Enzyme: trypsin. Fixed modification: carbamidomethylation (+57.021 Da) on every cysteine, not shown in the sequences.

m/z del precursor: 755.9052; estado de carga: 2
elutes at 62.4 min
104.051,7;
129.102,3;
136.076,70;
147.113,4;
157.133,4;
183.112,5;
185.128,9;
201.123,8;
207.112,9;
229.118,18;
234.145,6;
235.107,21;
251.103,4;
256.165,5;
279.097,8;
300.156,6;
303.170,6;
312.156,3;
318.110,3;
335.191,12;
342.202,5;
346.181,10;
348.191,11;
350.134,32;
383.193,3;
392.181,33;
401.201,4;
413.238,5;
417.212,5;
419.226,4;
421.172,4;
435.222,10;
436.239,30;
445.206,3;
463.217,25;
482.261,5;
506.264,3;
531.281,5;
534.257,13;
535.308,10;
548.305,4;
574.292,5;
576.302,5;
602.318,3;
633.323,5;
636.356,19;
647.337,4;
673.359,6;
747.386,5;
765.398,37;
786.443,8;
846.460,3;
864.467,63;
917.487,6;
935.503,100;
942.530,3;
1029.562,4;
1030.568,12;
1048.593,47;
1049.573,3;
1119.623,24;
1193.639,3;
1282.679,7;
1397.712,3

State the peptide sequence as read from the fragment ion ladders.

The precursor ion at m/z 755.9052 carries charge 2+, so its neutral mass is 1509.796 Da.

Reading the y ions from the C-terminus, with water plus a proton (19.018) as the start:
y1 147.113: +128.095 = K
y2 234.145: +87.032 = S
y3 335.191: +101.046 = T
y4 436.239: +101.048 = T
y5 535.308: +99.069 = V
y6 636.356: +101.048 = T
y7 765.398: +129.042 = E
y8 864.467: +99.069 = V
y9 935.503: +71.036 = A
y10 1048.593: +113.090 = L/I
y11 1119.623: +71.030 = A
y12 1282.679: +163.056 = Y
y13 1397.712: +115.033 = D
End of the y ladder to MH+: 113.09 = L/I

We read the b series from the N-terminus, starting from a proton (1.007):
b2 229.118: +228.111 = a gap (could be D + L/I, or E + V, or M + P, in either order)
b3 392.181: +163.063 = Y
b4 463.217: +71.036 = A
b5 576.302: +113.085 = L/I
b6 647.337: +71.035 = A

The peptide that matches is LDYALAVETVTTSK, with a calculated mass of 1509.793 Da. The ladders do not distinguish L from I.

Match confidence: confident
Labelled peaks: 935.50 -> y9 | 136.08 -> imm Y | 864.47 -> y8 | 1048.59 -> y10 | 765.40 -> y7 | 392.18 -> b3 | 350.13 -> internal DYA | 436.24 -> y4 | 463.22 -> b4 | 1119.62 -> y11 | 235.11 -> internal YA | 636.36 -> y6 | 229.12 -> b2 | 335.19 -> y3 | 1030.57 -> y10-H2O | 348.19 -> internal YAL | 535.31 -> y5 | 435.22 -> a4 | 207.11 -> internal YA-CO | 185.13 -> internal AL | 201.12 -> a2 | 279.10 -> internal DY | 1282.68 -> y12 | 234.15 -> y2 | 917.49 -> y9-H2O | 300.16 -> internal AVE | 576.30 -> b5 | 413.24 -> internal LAVE | 747.39 -> parent-NH3++ | 256.17 -> internal ALA | 157.13 -> internal AL-CO | 548.31 -> a5 | 647.34 -> b6 | 147.11 -> y1 | 401.20 -> internal AVET | 419.23 -> internal YALA | 251.10 -> internal DY-CO | 129.10 -> y1-H2O | 445.21 -> b4-H2O | 846.46 -> y8-H2O | 1397.71 -> y13